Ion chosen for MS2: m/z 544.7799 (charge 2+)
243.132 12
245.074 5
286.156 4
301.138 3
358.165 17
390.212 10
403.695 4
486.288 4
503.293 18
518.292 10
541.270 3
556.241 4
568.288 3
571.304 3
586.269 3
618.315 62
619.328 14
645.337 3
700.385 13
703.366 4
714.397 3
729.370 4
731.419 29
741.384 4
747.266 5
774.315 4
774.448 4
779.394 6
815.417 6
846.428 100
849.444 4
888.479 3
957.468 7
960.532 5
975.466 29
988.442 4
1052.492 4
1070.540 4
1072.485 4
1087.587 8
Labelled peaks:
846.428 → y8+
618.315 → y6+
731.419 → y7+
975.466 → y9+
503.293 → y5+
358.165 → b3+
243.132 → b2+
390.212 → y4+
957.468 → y9-H2O+
245.074 → ED internal
286.156 → y3-NH3+
586.269 → b5+
Ranking: {"LEDIDLSGAR": "almost certain"}
PTMs: none
Elemental formula: C45H77N13O18
Mass error: -5.2 ppm
Bond coverage: 6 of 9

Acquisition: Peptides were produced with trypsin as the protease. For these measurements the instrument was timsTOF Pro.